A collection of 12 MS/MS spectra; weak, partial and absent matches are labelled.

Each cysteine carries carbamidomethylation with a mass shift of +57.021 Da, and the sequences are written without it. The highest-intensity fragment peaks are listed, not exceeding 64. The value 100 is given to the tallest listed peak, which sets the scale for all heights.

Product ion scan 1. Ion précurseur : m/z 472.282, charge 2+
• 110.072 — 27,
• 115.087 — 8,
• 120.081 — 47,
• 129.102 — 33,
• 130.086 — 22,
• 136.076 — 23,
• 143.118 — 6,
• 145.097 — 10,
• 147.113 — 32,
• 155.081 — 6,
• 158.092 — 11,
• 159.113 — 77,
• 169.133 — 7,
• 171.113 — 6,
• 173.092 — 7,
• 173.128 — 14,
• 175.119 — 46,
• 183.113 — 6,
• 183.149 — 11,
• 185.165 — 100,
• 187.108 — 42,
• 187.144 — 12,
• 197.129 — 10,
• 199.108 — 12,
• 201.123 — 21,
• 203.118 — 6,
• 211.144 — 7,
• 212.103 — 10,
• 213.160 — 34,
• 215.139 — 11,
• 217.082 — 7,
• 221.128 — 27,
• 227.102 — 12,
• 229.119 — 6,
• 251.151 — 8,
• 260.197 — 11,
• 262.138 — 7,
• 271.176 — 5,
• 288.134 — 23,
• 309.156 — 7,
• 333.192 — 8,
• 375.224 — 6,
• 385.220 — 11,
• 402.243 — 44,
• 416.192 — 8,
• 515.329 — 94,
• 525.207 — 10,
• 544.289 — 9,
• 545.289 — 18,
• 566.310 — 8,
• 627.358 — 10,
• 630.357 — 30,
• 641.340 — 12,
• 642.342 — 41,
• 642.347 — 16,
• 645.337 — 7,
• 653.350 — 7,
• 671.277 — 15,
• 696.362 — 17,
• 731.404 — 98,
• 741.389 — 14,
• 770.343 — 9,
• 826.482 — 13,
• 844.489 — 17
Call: VLTDIGGLR 98%
Share of listed intensity explained: 39%; Bonds covered: 6 of 8; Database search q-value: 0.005; Order taken from the database: G6-L8
Annotation: 185.165 = a2; 731.404 = y7; 515.329 = y5; 175.119 = y1; 402.243 = y4; 213.160 = b2; 630.357 = y6; 844.489 = y8; 826.482 = y8-H2O; 158.092 = y1-NH3; 385.220 = y4-NH3; 271.176 = y2-NH3

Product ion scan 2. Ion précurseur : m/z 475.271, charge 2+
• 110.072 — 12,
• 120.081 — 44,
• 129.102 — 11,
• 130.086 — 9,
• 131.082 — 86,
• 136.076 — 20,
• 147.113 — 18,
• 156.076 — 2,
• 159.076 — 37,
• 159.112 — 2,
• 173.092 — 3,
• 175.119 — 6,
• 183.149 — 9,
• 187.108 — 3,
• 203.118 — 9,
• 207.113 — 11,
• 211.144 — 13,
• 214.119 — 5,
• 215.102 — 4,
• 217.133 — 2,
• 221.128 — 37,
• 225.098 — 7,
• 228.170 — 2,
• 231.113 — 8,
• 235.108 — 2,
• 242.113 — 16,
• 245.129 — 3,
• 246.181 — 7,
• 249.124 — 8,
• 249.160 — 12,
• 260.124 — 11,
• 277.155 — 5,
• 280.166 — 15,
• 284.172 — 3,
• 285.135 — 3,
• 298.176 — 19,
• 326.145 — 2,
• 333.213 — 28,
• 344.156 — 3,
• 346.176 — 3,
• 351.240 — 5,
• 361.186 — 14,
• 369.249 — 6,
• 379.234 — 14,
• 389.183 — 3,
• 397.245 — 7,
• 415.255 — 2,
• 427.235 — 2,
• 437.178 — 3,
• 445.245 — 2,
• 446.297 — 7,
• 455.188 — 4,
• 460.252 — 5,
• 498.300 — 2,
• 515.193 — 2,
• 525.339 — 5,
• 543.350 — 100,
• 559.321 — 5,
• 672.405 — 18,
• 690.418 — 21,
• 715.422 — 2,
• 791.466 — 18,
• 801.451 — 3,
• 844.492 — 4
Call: not identified

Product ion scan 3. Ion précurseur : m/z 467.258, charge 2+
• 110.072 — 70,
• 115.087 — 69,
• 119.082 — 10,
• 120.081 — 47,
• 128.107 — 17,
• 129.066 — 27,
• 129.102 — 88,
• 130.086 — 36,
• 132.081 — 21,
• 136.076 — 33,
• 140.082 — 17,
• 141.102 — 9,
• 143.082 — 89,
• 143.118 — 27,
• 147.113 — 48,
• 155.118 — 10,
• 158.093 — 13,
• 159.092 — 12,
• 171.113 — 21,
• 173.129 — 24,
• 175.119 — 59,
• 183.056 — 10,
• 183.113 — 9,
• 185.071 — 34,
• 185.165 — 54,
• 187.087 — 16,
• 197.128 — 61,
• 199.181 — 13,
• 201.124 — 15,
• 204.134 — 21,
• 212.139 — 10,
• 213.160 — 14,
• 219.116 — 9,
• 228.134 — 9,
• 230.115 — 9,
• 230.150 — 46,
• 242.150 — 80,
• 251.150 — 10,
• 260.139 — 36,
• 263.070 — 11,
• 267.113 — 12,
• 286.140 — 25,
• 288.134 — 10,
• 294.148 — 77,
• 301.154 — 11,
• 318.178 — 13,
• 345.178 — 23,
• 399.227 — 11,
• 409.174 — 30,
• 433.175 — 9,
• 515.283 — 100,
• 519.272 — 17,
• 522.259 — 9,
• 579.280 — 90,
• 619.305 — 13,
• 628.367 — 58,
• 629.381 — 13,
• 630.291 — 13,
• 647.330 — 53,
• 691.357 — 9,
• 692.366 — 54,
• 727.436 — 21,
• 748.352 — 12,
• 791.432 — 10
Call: AAVLGLDM[Oxidation]K 99%
Share of listed intensity explained: 51%; Bonds covered: 7 of 8; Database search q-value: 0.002; Order taken from the database: none
Annotation: 515.283 = y5-CH4SO; 579.280 = y5; 143.082 = b2; 129.102 = y1-H2O; 242.150 = b3; 294.148 = y2; 115.087 = a2; 628.367 = y6-CH4SO; 692.366 = y6; 147.113 = y1; 230.150 = y2-CH4SO; 130.086 = y1-NH3; 409.174 = y3; 286.140 = internal-GLD; 345.178 = y3-CH4SO; 727.436 = y7-CH4SO; 399.227 = internal-LGLD; 791.432 = y7; 433.175 = internal-GLDM[Oxidation]; 522.259 = y4

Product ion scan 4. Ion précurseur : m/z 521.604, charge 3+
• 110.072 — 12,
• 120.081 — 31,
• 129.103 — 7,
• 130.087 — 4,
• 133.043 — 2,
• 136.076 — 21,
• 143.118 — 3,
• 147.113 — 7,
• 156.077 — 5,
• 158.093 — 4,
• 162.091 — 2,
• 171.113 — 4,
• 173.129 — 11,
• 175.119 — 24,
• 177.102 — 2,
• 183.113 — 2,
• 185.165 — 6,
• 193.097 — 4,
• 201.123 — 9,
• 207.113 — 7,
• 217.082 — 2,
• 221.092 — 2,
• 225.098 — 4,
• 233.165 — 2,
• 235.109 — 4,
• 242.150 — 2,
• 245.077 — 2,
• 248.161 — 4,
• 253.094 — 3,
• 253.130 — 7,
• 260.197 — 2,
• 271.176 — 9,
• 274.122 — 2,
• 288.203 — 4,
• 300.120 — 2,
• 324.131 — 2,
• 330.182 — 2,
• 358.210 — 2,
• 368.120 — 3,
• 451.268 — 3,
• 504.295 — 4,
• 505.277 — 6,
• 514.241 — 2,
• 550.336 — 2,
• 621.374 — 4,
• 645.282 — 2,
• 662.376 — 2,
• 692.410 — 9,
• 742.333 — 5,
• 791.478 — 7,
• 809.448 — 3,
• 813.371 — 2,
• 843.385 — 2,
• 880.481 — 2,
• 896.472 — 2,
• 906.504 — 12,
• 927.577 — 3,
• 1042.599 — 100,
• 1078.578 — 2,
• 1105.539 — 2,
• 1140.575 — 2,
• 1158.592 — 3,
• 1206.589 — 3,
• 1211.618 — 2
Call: unknown

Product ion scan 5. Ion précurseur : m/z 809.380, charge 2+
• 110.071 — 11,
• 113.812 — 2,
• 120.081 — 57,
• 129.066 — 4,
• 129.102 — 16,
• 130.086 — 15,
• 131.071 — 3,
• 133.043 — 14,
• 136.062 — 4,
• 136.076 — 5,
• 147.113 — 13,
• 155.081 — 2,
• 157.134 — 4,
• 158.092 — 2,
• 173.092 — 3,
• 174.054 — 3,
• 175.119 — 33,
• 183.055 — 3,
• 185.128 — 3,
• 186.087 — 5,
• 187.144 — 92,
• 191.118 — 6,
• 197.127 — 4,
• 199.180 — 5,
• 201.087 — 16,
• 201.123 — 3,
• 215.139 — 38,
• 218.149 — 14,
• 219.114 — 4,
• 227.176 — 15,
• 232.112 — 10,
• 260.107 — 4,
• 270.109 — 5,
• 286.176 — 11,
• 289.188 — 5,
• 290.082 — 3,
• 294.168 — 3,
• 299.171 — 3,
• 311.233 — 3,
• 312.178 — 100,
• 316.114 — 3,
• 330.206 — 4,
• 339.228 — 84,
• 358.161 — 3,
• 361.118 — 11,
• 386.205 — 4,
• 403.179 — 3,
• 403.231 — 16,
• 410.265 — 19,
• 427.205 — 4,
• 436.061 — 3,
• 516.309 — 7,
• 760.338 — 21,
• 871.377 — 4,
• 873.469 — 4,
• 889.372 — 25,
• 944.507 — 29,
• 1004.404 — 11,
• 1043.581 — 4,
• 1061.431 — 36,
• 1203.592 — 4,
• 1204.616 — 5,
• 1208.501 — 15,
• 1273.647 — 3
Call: not identified

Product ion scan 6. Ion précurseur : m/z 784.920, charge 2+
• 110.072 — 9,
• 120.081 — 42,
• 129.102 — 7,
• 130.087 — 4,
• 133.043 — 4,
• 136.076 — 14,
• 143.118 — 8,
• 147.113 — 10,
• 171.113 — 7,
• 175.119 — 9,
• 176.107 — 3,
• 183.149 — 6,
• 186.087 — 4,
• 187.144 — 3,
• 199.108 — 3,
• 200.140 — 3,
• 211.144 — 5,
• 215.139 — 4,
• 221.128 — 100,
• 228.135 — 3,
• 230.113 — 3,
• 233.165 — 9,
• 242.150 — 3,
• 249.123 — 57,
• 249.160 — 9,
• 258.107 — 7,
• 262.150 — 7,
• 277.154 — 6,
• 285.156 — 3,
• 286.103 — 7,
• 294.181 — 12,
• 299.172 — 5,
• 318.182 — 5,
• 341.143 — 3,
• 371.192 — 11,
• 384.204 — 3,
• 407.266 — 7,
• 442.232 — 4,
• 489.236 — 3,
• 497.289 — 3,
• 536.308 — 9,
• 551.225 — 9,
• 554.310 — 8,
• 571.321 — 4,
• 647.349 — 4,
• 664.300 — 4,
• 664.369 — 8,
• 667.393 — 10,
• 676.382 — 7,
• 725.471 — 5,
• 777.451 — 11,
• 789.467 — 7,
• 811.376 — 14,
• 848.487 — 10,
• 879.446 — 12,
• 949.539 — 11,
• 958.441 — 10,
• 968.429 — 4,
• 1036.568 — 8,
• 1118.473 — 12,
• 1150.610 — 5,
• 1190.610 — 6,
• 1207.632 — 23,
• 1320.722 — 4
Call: unknown

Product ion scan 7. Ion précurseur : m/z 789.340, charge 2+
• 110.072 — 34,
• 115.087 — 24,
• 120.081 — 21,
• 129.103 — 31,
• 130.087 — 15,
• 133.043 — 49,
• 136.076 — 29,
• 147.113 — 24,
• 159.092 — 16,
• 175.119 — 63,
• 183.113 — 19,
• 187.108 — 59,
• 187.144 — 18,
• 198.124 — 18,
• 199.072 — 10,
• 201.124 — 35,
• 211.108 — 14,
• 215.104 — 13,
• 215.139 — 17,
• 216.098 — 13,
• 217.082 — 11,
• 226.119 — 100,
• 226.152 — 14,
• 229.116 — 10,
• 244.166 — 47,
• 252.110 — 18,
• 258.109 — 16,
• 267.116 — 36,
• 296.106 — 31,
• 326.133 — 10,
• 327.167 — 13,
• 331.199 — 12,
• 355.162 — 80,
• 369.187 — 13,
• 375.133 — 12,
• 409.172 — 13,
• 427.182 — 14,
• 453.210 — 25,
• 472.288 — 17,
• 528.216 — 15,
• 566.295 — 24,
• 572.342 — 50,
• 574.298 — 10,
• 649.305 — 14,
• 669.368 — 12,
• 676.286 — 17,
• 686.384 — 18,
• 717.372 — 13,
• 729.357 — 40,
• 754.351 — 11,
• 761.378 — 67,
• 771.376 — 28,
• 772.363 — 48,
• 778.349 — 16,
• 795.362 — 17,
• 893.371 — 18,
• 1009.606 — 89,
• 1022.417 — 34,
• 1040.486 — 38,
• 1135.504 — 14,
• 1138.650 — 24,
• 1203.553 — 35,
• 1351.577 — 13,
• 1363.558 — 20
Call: not identified

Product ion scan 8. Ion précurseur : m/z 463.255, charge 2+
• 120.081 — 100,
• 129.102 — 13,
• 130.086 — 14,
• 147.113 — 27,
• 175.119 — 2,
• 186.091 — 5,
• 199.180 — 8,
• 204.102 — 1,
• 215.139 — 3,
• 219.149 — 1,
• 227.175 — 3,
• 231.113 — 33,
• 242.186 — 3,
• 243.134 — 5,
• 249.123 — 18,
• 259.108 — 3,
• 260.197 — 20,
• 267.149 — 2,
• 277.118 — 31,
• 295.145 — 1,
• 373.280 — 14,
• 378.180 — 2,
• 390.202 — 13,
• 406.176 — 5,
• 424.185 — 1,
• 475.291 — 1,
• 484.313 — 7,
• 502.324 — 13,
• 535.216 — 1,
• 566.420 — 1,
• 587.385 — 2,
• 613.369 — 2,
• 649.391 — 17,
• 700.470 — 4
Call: EFFLEIK 45% / EFFELIK 5%
Two adjacent residues could be the other way round.
Annotation, taking the likeliest candidate: 120.081 = immonium F; 277.118 = b2; 147.113 = y1; 260.197 = y2; 249.123 = a2; 649.391 = y5; 130.086 = y1-NH3; 502.324 = y4; 390.202 = internal-FLE; 129.102 = y1-H2O; 484.313 = y4-H2O; 243.134 = internal-LE; 406.176 = b3-H2O; 259.108 = b2-H2O; 242.186 = y2-H2O; 215.139 = internal-LE-CO; 267.149 = internal-FF-CO; 424.185 = b3; 295.145 = internal-FF

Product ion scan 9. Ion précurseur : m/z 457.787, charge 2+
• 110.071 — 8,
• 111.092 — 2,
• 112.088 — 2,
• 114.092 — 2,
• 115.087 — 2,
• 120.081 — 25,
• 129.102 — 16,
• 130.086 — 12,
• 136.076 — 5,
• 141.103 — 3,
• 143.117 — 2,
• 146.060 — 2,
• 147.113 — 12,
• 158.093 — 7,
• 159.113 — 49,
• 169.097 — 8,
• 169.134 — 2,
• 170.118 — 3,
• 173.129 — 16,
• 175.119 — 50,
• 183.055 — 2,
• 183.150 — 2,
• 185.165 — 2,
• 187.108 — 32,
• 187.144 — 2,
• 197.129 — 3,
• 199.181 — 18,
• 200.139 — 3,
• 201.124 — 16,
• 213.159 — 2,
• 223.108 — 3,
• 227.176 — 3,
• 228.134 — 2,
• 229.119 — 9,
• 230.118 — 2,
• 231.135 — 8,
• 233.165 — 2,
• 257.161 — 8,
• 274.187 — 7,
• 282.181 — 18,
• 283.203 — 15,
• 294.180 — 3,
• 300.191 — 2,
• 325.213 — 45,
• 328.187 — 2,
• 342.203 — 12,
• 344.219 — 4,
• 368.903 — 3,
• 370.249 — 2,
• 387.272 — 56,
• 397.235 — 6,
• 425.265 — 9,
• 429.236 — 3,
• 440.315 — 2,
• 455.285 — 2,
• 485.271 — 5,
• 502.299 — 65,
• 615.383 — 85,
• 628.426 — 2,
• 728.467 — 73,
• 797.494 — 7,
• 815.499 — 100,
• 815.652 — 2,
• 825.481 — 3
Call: unidentified

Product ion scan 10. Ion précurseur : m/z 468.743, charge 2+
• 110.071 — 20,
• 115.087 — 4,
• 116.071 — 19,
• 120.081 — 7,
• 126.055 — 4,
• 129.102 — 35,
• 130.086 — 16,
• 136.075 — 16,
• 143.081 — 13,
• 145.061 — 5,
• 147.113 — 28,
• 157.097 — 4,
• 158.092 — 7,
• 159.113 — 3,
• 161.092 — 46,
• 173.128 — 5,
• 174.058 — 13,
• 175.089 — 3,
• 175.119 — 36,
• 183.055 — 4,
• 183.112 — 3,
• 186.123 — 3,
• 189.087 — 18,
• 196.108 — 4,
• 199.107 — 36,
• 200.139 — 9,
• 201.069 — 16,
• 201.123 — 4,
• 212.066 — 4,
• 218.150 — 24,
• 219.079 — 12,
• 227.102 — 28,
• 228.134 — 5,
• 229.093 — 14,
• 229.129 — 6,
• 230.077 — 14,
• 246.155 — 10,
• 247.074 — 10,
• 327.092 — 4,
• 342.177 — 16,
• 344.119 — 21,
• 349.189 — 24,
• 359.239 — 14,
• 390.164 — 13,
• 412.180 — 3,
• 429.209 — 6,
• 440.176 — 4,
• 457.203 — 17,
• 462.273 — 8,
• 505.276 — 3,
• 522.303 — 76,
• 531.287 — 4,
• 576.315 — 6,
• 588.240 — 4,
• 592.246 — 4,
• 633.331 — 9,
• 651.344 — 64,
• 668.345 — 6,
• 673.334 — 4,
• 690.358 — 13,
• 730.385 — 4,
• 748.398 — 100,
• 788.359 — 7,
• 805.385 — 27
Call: TSPEYLAR 98%
Share of listed intensity explained: 50%; Bonds covered: 6 of 7; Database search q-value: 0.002; Order taken from the database: T1-S2
Annotation: 748.398 = y6; 522.303 = y4; 651.344 = y5; 161.092 = a2; 199.107 = internal-PE-CO; 175.119 = y1; 227.102 = internal-PE; 189.087 = b2; 136.075 = immonium Y; 359.239 = y3; 390.164 = internal-PEY; 246.155 = y2; 633.331 = y5-H2O; 158.092 = y1-NH3; 229.129 = y2-NH3; 730.385 = y6-H2O; 505.276 = y4-NH3

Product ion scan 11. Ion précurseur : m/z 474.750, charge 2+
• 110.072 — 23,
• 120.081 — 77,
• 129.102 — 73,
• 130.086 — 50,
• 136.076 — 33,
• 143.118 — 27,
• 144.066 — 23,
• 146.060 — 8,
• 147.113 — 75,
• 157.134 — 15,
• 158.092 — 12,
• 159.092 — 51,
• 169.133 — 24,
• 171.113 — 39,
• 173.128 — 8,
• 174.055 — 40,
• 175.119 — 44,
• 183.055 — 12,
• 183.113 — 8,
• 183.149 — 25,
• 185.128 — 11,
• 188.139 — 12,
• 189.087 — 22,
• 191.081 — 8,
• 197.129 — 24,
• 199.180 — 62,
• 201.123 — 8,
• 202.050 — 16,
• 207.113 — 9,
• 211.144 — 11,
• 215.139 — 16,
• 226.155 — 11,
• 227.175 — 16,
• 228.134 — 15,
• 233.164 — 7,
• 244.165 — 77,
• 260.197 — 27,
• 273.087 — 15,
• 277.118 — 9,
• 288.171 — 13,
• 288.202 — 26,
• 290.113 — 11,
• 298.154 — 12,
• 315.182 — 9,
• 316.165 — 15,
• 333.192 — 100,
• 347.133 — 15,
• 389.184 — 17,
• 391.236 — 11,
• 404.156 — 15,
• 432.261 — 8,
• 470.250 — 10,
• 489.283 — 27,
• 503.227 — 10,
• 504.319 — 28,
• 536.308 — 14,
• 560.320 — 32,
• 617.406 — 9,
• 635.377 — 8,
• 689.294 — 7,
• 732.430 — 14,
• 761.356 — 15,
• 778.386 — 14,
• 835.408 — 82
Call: unknown

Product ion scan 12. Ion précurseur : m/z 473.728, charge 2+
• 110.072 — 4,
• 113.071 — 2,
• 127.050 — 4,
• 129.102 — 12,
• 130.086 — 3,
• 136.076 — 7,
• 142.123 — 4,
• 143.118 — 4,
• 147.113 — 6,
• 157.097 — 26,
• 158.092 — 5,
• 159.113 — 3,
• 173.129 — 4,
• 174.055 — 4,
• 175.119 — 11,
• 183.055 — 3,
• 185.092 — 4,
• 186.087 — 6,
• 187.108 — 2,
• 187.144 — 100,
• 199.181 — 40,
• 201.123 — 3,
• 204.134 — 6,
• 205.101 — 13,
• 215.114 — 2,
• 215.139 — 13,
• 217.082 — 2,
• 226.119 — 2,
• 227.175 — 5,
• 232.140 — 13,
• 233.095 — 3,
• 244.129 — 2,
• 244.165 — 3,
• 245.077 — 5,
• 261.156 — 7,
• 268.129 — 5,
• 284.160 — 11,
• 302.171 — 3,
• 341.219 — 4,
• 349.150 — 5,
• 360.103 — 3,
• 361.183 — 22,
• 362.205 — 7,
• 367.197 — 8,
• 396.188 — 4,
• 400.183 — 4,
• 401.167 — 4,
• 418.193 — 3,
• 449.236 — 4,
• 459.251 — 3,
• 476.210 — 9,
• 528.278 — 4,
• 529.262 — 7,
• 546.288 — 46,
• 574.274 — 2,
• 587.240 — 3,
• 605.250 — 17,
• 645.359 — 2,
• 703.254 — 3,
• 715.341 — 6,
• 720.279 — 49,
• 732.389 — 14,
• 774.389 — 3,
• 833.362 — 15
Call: LLDEDEGR 99%
Share of listed intensity explained: 33%; Bonds covered: 7 of 7; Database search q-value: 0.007; Order taken from the database: none
Annotation: 720.279 = y6; 199.181 = a2; 361.183 = y3; 605.250 = y5; 833.362 = y7; 232.140 = y2; 175.119 = y1; 476.210 = y4; 227.175 = b2; 158.092 = y1-NH3; 587.240 = y5-H2O; 360.103 = internal-DED; 703.254 = y6-NH3; 215.114 = y2-NH3

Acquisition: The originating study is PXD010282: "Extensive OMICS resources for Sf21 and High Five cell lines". Species in the dataset: Spodoptera frugiperda and Trichoplusia ni. For digestion, trypsin was used. Peaks come from MaxQuant's processed lists, in which most multiply charged fragments are given as 1+.